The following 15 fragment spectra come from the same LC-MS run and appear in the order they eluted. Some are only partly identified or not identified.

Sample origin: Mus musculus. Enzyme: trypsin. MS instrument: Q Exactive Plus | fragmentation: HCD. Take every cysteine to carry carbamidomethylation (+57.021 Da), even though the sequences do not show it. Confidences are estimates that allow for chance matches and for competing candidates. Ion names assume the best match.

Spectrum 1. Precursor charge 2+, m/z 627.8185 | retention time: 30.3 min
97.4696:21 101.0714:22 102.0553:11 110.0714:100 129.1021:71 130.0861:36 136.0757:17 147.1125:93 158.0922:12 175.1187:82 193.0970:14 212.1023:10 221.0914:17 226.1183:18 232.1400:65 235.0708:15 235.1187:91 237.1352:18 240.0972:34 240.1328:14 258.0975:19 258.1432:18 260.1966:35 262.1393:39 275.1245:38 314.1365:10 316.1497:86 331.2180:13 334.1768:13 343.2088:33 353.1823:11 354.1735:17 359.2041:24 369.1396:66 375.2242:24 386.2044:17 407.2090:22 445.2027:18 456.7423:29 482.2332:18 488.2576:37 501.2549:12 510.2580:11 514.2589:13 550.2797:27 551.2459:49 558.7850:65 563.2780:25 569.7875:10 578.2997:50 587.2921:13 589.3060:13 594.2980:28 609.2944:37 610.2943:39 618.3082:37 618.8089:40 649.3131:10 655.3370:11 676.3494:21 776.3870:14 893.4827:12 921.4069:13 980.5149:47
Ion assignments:
ion	m/z
y1 +R	175.12
y9	893.48
y10 +S	980.51
b2 +HH	275.12
y1-NH3	158.09
y11-H2O^2	550.28
prec-H2O^2	618.81
imm E	102.06
imm H	110.07
ID: HHSVEAAPGPPR, likely, 75%; or HPTITDEERR at M+1, unlikely, 5%
More than one peptide fits the precursor and some of the fragments.

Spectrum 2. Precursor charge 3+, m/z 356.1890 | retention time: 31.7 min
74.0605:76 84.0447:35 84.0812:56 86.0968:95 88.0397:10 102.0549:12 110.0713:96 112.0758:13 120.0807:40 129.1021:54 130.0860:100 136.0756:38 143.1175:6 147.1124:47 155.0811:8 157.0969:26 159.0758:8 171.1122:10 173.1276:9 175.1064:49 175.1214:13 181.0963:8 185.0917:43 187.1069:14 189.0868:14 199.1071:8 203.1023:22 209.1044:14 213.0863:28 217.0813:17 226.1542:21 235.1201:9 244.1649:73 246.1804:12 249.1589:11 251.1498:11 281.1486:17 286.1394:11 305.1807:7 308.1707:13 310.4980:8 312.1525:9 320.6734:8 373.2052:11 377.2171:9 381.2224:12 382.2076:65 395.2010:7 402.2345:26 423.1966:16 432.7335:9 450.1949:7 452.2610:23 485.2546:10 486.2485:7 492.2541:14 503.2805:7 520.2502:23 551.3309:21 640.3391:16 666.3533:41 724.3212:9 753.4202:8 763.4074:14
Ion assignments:
ion	m/z
y1 +K	147.11
y1^2	74.06
y2 +P	244.16
y3 +H	381.22
y4 +A	452.26
y5 +V	551.33
y6 +D	666.35
y7 +P	763.41
y7^2	382.21
y8^2 +T	432.73
b2 +TT	203.10
y1-H2O	129.10
y1-NH3	130.09
y2-H2O	226.15
y7-H2O^2	373.21
b2-H2O	185.09
b3-H2O	286.14
a2	175.11
int VA-CO	143.12
int VA	171.11
int TP-H2O	181.10
int TP	199.11
int AH	209.10
int PD	213.09
int HP	235.12
int VAH	308.17
int PDV	312.15
int DVAH	423.20
int PDVAH	520.25
imm K-NH3	84.08
imm D	88.04
imm H	110.07
ID: TTTPDVAHPK, confident, 99%
Monoisotopic mass: 1065.5455 Da | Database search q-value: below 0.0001 | Protein: Oxidation resistance protein 1 (Oxr1, Q4KMM3) | Protein positions: 174-183 | Stretches of unproven order: none

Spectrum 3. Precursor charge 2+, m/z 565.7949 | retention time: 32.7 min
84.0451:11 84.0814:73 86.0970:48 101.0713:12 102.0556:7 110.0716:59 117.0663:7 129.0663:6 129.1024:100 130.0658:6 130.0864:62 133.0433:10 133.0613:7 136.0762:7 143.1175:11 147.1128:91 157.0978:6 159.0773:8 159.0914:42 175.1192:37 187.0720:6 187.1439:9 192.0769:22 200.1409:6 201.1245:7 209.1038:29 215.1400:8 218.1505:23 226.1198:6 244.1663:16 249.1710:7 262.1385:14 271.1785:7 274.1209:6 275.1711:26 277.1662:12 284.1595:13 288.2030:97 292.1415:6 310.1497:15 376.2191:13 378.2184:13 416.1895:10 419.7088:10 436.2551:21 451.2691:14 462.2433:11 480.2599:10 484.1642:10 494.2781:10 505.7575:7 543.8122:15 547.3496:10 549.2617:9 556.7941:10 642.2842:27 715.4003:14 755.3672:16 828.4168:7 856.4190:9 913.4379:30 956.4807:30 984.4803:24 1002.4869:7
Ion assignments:
ion	m/z
y1 +K	147.11
y2 +Q	275.17
y3 +T	376.22
b6	642.28
b7 +L	755.37
b8 +T	856.42
b9 +Q	984.48
y1-H2O	129.10
y1-NH3	130.09
a1	101.07
a8	828.42
a9	956.48
prec-H2O^2	556.79
imm Q-NH3	84.05
imm K-NH3	84.08
imm L/I	86.10
ID: QSNPSQLTQK, probable, 90%
Monoisotopic mass: 1129.5728 Da | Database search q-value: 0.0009 | Stretches of unproven order: Q1-Q6

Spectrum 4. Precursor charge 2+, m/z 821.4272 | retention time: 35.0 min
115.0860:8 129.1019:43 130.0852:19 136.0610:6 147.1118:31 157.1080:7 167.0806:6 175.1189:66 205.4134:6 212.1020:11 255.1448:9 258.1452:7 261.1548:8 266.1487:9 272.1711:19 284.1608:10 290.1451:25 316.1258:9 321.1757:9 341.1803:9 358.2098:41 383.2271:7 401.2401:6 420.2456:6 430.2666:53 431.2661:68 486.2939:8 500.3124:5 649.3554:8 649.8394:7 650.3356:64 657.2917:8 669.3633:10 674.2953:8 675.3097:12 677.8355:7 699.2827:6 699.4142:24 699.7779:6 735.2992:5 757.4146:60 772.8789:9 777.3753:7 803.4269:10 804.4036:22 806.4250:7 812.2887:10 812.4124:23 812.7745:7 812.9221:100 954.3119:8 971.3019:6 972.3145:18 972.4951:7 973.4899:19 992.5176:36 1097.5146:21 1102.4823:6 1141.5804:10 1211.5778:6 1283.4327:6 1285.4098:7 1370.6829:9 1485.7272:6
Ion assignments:
ion	m/z
y1 +R	175.12
y2 +P	272.17
y6	650.34
y9 +PPE	973.49
y11 +PA	1141.58
y15	1485.73
b7	669.36
b10 +PPE	992.52
b14	1370.68
y1-H2O	157.11
y2-NH3	255.14
y12-NH3	1211.58
prec-H2O^2	812.41
prec-NH3^2	812.92
int VAS	258.15
int PAP	266.15
ID: RVASSPAPPEGPSHPR, probable, 90%
Monoisotopic mass: 1640.8383 Da | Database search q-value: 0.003 | Protein: Citron Rho-interacting kinase (Cit, P49025) | Protein positions: 1962-1977 | Stretches of unproven order: V2-S5, P6-A7, P8-E10, G11-H14

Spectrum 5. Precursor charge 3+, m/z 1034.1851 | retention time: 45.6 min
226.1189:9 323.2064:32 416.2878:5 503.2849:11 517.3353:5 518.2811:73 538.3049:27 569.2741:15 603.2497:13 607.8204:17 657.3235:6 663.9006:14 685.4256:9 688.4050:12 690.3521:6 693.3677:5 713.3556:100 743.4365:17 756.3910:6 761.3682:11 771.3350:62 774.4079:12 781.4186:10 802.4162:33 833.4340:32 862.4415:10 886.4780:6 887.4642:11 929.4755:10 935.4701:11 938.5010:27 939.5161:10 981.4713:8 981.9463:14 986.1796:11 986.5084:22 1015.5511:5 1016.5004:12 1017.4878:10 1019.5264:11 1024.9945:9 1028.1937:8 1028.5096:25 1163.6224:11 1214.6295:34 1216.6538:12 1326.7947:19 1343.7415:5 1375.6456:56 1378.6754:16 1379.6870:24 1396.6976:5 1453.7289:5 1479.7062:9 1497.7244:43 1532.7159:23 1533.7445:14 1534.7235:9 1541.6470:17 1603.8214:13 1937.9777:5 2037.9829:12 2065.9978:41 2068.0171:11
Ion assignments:
ion	m/z
y6	713.36
y8 +PK	938.50
y9^2 +P	518.28
y10 +Q	1163.62
y14	1603.82
y14^2	802.42
y26^2	1379.69
b15	1396.70
b16 +T	1497.72
b21	2066.00
b15-H2O	1378.68
b16-H2O	1479.71
b21-NH3^2	1024.99
a21	2037.98
prec-H2O^3	1028.19
prec-NH3^3	1028.51
int PPK	323.21
ID: GSPTPSGTRPTTGQATPQSQQPPKPPEQSR, possible, 60%

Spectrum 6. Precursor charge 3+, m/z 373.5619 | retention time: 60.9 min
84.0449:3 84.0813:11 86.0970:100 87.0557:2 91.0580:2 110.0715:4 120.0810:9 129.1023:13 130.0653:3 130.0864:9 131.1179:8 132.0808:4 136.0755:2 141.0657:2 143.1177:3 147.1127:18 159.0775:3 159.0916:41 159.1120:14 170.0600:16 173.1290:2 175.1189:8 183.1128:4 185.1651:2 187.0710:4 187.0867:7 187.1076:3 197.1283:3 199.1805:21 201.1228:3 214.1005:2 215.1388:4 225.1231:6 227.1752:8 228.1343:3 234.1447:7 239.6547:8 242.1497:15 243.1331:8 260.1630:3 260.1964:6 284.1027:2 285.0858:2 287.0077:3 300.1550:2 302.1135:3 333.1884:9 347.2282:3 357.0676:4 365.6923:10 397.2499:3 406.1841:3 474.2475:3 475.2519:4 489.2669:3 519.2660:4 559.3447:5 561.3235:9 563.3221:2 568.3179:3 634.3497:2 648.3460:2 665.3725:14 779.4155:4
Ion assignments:
ion	m/z
y1 +K	147.11
y2 +L	260.20
y5 +GNH	568.32
y6 +P	665.37
y6^2	333.19
y7 +N	779.42
b2 +IL	227.18
y1-H2O	129.10
y1-NH3	130.09
y6-NH3	648.35
a2	199.18
int IN	228.13
int PGNH	406.18
int PGNHL	519.27
imm K-NH3	84.08
imm L/I	86.10
imm N	87.06
imm H	110.07
ID: ILINPGNHLK, confident, 99%
Monoisotopic mass: 1117.6608 Da | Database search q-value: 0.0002 | Protein: Calcium-activated potassium channel subunit alpha-1 (Kcnma1, Q08460) | Protein positions: 648-657 | Stretches of unproven order: G6-H8

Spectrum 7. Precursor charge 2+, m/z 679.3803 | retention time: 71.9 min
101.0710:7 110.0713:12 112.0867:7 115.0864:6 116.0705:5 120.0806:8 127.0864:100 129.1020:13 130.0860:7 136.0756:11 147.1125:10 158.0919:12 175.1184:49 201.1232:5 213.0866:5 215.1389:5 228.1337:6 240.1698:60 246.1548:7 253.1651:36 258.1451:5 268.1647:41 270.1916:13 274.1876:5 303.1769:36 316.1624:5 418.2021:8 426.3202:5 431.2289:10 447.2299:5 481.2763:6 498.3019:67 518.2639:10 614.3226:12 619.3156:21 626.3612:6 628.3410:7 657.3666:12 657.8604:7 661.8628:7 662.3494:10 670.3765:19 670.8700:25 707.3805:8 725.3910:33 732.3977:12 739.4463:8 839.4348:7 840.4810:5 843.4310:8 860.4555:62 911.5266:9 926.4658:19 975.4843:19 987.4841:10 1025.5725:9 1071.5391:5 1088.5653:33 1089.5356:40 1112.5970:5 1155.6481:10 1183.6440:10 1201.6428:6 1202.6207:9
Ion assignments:
ion	m/z
y1 +R	175.12
y2 +A	246.15
y4 +NS	447.23
y5 +A	518.26
y6 +T	619.32
y7 +L	732.40
y8 +Q	860.46
y9 +D	975.48
y10 +L	1088.57
b2 +LR	270.19
b4 +LD	498.30
b5 +Q	626.36
b6 +L	739.45
b7 +T	840.48
b8 +A	911.53
b9 +N	1025.57
b10 +S	1112.60
b11 +A	1183.64
y1-NH3	158.09
y3-NH3	316.16
y8-NH3	843.43
y10-NH3	1071.54
y11-NH3^2	614.32
b2-NH3	253.17
b4-NH3	481.28
a11	1155.65
prec-H2O^2	670.38
prec-NH3^2	670.87
int LT	215.14
imm Q	101.07
imm R-NH3	112.09
ID: LRLDQLTANSAR, confident, 99%
Monoisotopic mass: 1356.7474 Da | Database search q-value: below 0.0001 | Protein: Glial fibrillary acidic protein (Gfap, P03995) | Protein positions: 122-133 | Stretches of unproven order: L1-R2

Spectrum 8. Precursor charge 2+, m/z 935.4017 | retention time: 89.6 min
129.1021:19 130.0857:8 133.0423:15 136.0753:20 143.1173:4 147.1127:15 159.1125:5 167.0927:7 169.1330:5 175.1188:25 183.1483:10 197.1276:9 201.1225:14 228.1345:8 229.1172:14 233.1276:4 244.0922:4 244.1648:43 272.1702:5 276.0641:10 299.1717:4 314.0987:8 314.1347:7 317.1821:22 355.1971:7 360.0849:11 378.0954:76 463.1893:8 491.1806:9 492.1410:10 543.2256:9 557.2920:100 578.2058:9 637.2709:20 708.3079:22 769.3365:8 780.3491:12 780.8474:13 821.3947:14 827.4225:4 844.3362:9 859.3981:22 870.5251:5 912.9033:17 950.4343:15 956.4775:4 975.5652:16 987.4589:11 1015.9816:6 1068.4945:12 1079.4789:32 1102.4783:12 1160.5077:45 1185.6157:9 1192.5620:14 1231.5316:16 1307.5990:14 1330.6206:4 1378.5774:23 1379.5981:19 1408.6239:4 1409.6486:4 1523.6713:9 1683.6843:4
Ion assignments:
ion	m/z
y1 +R	175.12
y5	637.27
y6 +A	708.31
y7 +L	821.39
y8 +E	950.43
y9 +E	1079.48
y10 +I	1192.56
y11 +D	1307.60
y12 +T	1408.62
y13 +D	1523.67
y14 +C	1683.68
a2	159.11
imm C(cam)	133.04
ID: SVCDTDIEELASNCTR, confident, 99%
Monoisotopic mass: 1868.7880 Da | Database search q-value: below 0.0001 | Protein: F-box/LRR-repeat protein 4 (Fbxl4, Q8BH70) | Protein positions: 545-560 | Stretches of unproven order: S1-V2, S12-T15
Likely interfering peptide: DDM[Oxidation]IFEDCGNVPSEPK, charge 2, m/z 934.89; its peaks: y1 147.11, y2 244.16, b3 378.10, b4 491.18, y5 557.29, y8 827.42, y9 987.46, y10 1102.48, y11 1231.53

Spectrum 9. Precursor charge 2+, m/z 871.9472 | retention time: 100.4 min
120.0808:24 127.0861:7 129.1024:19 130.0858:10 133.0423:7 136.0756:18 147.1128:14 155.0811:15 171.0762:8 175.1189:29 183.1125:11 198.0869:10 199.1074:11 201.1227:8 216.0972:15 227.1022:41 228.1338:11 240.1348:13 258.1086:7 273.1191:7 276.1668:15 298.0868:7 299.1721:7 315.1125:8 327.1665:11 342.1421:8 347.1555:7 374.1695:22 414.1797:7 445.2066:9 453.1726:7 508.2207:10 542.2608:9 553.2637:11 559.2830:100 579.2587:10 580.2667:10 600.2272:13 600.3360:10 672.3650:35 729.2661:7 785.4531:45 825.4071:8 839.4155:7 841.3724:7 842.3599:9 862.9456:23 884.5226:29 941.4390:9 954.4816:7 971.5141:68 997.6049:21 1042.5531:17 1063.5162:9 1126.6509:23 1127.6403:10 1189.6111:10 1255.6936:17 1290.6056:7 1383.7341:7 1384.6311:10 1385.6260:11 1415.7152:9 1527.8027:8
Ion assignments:
ion	m/z
y1 +R	175.12
y2 +T	276.17
y5 +PGE	559.28
y6 +L	672.37
y7 +L	785.45
y8 +V	884.52
y9 +L	997.60
y10 +E	1126.65
y11 +E	1255.69
y14 +GSQ	1527.80
b2 +QS	216.10
b3 +G	273.12
y4-NH3	445.21
y5-NH3	542.26
b2-H2O	198.09
b4-H2O	342.14
b6-NH3	600.23
b7-NH3	729.27
b8-H2O	841.37
b8-NH3	842.36
prec-H2O^2	862.95
int PG-CO	127.09
int PG	155.08
int QE	258.11
ID: QSGSQEELVLLPGETR, confident, 99%
Monoisotopic mass: 1741.8846 Da | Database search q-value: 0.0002 | Protein: Intermembrane lipid transfer protein VPS13C (Vps13c, Q8BX70) | Protein positions: 2987-3002 | Stretches of unproven order: Q1-S2, S4-Q5, P12-E14

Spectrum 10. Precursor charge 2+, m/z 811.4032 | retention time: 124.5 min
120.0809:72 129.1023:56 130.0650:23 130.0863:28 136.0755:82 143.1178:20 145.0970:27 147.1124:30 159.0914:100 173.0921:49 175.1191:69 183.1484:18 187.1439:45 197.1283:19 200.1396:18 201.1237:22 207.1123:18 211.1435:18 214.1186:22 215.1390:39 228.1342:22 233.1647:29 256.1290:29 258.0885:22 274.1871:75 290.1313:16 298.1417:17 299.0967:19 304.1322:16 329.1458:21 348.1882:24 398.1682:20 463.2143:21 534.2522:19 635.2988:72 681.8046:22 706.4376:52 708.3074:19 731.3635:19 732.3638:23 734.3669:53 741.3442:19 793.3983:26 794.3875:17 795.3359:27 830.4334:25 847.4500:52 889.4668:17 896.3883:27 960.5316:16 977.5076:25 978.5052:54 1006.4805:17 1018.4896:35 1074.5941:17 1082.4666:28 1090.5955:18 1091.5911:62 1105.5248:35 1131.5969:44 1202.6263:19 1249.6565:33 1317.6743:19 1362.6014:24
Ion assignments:
ion	m/z
y1 +K	147.11
y3 +NS	348.19
y4 +D	463.21
y5 +A	534.25
y6 +T	635.30
y7 +V	734.37
y8 +L	847.45
y9 +L	960.53
y11 +GN	1131.60
y12 +W	1317.67
b2 +TA	173.09
b3 +M	304.13
y1-H2O	129.10
y1-NH3	130.09
a2	145.10
imm W	159.09
ID: TAMWGNLLVTADNSK at M+1, probable, 90%
Monoisotopic mass: 1619.7977 Da | Stretches of unproven order: T1-A2, G5-N6, N13-S14

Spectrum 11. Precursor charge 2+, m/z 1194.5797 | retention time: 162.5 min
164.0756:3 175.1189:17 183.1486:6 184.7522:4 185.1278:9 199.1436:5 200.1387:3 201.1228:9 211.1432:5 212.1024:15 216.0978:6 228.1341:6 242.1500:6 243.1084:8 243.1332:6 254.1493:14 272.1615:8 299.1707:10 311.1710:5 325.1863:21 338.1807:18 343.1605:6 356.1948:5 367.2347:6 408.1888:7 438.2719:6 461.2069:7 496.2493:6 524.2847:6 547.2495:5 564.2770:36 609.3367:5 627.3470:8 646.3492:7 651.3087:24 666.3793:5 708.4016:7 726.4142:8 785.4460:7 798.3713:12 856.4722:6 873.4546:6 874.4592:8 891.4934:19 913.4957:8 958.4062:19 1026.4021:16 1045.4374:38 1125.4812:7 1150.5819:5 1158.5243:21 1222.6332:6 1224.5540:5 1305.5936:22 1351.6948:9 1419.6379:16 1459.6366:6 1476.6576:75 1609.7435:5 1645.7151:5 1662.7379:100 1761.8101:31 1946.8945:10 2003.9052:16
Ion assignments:
ion	m/z
y1 +R	175.12
y2 +Y	338.18
y4 +PE	564.28
y5 +S	651.31
y6 +F	798.37
y7 +C	958.41
y8 +S	1045.44
y9 +L	1158.52
y10 +F	1305.59
y11 +N	1419.64
y12 +G	1476.66
y13 +W	1662.74
y14 +V	1761.81
y16 +GQ	1946.89
y17 +G	2003.91
b2 +AL	185.13
b3 +S	272.16
b7	627.35
b8 +V	726.41
y4-NH3	547.25
y12-NH3	1459.64
y13-NH3	1645.72
b3-H2O	254.15
b4-H2O	367.23
b7-H2O	609.34
b8-H2O	708.40
int QV-CO	200.14
int LS	201.12
int QV	228.13
int GGQ	243.11
int LGGQ	356.19
ID: ALSLGGQVWGNFLSCFSPEYR, confident, 99%
Monoisotopic mass: 2387.1369 Da | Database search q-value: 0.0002 | Protein: Synaptic vesicle glycoprotein 2A (Sv2a, Q9JIS5) | Protein positions: 424-444 | Stretches of unproven order: A1-L2, G6-Q7, P18-E19

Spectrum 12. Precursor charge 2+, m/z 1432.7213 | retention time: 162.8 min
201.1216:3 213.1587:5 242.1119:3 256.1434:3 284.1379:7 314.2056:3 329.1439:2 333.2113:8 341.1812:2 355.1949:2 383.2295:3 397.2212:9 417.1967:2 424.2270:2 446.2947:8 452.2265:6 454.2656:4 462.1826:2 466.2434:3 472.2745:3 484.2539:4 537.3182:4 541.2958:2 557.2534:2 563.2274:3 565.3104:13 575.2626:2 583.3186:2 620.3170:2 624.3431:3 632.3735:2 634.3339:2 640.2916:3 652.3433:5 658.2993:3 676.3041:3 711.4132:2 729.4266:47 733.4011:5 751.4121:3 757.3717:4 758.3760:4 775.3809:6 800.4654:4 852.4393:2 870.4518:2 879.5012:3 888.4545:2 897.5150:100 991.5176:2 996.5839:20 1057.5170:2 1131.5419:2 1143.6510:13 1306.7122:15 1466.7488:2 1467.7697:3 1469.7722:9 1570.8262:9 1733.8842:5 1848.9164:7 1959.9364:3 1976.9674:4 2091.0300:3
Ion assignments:
ion	m/z
y3 +SVK	333.21
y4 +L	446.29
y5 +W	632.37
y6 +P	729.43
y7 +A	800.47
y8 +P	897.52
y9 +V	996.58
y10 +F	1143.65
y11 +Y	1306.71
y12 +Y	1469.77
y13 +T	1570.83
y14 +Y	1733.88
y15 +D	1848.92
y16 +Q	1976.97
b2 +IV	213.16
b3 +T	314.21
b5 +SA	472.27
b8 +STD	775.38
b9 +L	888.45
b11 +QD	1131.54
y6-H2O	711.41
y8-H2O	879.50
y16-NH3	1959.94
b4-H2O	383.23
b5-H2O	454.27
b6-H2O	541.30
b8-H2O	757.37
b9-H2O	870.45
int VT	201.12
int PW-CO	256.14
int PW	284.14
int PWL	397.22
int STDL	417.20
int PAPW	452.23
int PWLS	484.25
int PAPWL	565.31
int PWLSV	583.32
int PAPWLS	652.34
ID: IVTSASTDLQDYTYYFVPAPWLSVK, confident, 99%
Monoisotopic mass: 2863.4320 Da | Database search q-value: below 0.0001 | Protein: AP-2 complex subunit alpha-2 (Ap2a2, P17427) | Protein positions: 236-260 | Stretches of unproven order: I1-V2, S4-A5, S6-D8, S23-K25

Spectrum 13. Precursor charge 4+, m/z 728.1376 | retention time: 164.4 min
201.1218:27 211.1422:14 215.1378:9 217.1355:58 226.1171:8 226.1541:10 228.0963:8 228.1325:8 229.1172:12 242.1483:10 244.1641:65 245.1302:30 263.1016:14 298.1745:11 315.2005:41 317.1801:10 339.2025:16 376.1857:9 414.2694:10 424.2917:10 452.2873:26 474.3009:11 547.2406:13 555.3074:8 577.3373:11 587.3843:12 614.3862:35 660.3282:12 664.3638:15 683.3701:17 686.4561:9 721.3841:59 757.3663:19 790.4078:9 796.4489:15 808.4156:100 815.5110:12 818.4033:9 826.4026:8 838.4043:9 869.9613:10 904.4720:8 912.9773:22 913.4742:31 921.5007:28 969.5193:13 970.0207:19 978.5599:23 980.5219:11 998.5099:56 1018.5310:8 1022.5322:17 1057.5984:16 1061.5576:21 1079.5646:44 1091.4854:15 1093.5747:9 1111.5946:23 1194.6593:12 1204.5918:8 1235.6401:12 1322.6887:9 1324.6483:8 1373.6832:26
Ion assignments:
ion	m/z
y2 +PK	244.16
y3 +A	315.20
y4 +V	414.27
y5 +Y	577.34
y6 +S	664.36
y7 +G	721.38
y8 +S	808.42
y9 +L	921.50
y11 +GT	1079.56
y14 +SGV	1322.69
b3 +LGA	242.15
b4 +P	339.20
b5 +I	452.29
b8 +SSG	683.37
b9 +L	796.45
b11 +SD	998.51
b12 +L	1111.59
b14 +FD	1373.68
y2-H2O	226.15
y3-NH3	298.17
y8-H2O	790.41
y9-NH3	904.47
y11-H2O	1061.56
b12-H2O	1093.57
a5	424.29
int IS	201.12
int PI	211.14
int LT	215.14
int GAP	226.12
int DL	229.12
int FD	263.10
int DLF	376.19
int PISSGL	555.31
ID: LGAPISSGLSDLFDLTSGVGTLSGSYVAPK, confident, 99%
Monoisotopic mass: 2908.5070 Da | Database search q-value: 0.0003 | Protein: AP-1 complex subunit beta-1 (Ap1b1, O35643) | Protein positions: 688-717 | Stretches of unproven order: L1-A3, S6-G8, S10-D11, F13-D14, L15-T16, S17-V19, G20-T21, P29-K30

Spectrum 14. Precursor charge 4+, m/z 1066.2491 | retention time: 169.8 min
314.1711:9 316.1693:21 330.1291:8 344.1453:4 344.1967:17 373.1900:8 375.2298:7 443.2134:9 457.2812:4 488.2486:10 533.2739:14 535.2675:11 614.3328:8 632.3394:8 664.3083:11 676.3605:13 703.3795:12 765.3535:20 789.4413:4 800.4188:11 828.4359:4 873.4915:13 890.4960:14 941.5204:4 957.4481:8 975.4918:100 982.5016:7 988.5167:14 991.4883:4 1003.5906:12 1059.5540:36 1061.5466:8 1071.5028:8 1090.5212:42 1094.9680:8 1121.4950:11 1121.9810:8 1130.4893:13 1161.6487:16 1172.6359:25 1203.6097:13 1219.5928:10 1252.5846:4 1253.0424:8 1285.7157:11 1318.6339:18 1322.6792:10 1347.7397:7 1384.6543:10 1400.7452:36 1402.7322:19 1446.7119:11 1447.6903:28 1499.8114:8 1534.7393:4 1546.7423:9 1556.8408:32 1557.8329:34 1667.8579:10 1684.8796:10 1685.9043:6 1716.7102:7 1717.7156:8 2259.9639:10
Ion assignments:
ion	m/z
y4	535.27
y5 +E	664.31
y6 +T	765.35
y8 +PL	975.49
y8^2	488.25
y9 +D	1090.52
y10 +I	1203.61
y11 +D	1318.63
y12 +E	1447.69
y13 +V	1546.74
b15	1716.71
b19^2	1094.97
b20 +A	2259.96
b20^2	1130.49
b20-H2O^2	1121.50
b20-NH3^2	1121.98
int EEA	330.13
int VED	344.15
int PFV	344.20
int LEEA	443.21
int PFVI	457.28
b15 M+1	1717.72
ID: SFSDCEPDDNHLSIVTLEEAPFVIVEDIDPLTETCVR, probable, 90%
Monoisotopic mass: 4260.9719 Da | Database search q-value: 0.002 | Protein: Glutamate receptor ionotropic, NMDA 2A (Grin2a, P35436) | Protein positions: 395-431 | Stretches of unproven order: S1-V15, T16-E19, P21-I24, P30-L31, T34-R37

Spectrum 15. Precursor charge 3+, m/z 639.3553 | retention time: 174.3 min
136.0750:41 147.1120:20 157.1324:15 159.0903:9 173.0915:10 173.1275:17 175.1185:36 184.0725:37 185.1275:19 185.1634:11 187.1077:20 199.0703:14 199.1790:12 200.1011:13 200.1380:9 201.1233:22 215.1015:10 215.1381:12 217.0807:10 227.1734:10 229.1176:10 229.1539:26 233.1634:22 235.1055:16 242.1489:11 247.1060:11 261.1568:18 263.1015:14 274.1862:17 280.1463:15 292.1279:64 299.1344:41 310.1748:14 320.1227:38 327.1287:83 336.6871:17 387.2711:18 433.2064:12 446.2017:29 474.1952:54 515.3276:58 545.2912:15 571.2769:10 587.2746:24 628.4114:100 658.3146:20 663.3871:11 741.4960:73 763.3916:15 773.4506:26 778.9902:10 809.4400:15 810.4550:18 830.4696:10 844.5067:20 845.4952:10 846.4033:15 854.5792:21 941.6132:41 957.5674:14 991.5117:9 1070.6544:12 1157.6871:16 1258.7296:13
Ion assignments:
ion	m/z
y1 +R	175.12
y2 +V	274.19
y3 +L	387.27
y4 +Q	515.33
y5 +L	628.41
y6 +I	741.50
y7 +L	854.58
y8 +S	941.61
y9 +E	1070.65
y10 +S	1157.69
y11 +T	1258.73
b2 +[Gln->pyro-Glu]-QS	199.07
b4 +GA	327.13
b5 +F	474.20
b6 +L	587.27
b7 +A	658.31
b9 +TS	846.40
a4	299.13
a5	446.20
int LA-CO	157.13
int AT	173.09
int SL-CO	173.13
int LA	185.13
int LI-CO	199.18
int SL	201.12
int SE	217.08
int LI	227.17
int FL-CO	233.16
int LQ	242.15
int FL	261.16
ID: [Gln->pyro-Glu]-QSGAFLATSESLILQLVR, confident, 99%
Monoisotopic mass: 1915.0415 Da | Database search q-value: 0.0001 | Protein: Isochorismatase domain-containing protein 2A (Isoc2a, P85094) | Protein positions: 153-170 | Stretches of unproven order: Q1-S2, G3-A4